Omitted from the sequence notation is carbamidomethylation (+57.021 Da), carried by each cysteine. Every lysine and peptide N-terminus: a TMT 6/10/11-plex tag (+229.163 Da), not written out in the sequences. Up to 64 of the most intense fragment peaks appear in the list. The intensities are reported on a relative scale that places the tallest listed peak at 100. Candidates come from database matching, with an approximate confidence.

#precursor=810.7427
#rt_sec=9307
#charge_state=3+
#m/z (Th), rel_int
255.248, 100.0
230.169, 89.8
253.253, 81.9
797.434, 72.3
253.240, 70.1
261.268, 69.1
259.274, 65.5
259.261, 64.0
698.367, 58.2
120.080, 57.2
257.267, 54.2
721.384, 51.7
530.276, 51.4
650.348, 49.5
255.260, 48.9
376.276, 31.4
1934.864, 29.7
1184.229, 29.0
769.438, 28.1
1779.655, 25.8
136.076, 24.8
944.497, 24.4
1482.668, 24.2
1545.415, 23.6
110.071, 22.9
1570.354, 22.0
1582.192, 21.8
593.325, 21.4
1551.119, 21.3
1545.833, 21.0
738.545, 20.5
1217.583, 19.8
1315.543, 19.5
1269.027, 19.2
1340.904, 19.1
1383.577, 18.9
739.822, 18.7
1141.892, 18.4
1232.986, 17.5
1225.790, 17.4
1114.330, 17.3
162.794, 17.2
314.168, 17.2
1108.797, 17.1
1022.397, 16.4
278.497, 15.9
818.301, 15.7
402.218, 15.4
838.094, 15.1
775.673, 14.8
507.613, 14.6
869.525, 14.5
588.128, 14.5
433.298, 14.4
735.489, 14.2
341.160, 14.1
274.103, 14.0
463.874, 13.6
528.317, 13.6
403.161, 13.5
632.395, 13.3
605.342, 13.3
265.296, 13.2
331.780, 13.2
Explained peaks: [(120.080, "imm. F"), (230.169, "whole tag"), (274.103, "TGD internal"), (376.276, "y1"), (402.218, "b2"), (433.298, "y2"), (530.276, "b3"), (593.325, "y3"), (650.348, "y4"), (698.367, "b5"), (721.384, "y5"), (769.438, "a6"), (797.434, "b6"), (944.497, "b7"), (1217.583, "b10")]
Plausible peptides:
  GDQPAVFTGDTLFMAGCGK, probability 0.99
Modified residues: only the fixed ones; Chemical formula: C101[13C]8H170N24[15N]2O32S2; Precursor error: -2.6 ppm; Share of listed intensity explained: 32%; Backbone bonds with an ion: 11 of 18; Protein match: hydroxyacylglutathione hydrolase (MGAL_10B033463, A0A8B6E436); Taxon: Mytilus galloprovincialis; Measured neutral mass: 2429.206 Da; Residues the ladder does not order: G1-D2, P4-A5, T8-D10, T11-M14

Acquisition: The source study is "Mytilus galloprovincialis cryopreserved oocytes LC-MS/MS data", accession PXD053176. The origin of the sample is Mytilus galloprovincialis. Sample conditions: material: oocytes; multiplexed conditions: seawater control, DMSO 1.5 M, ethylene glycol 1.5 M, each cryoprotectant with flash freezing or monitored slow freezing; fraction: 5. Enzyme: trypsin. Acquisition instrument: LTQ Orbitrap Elite.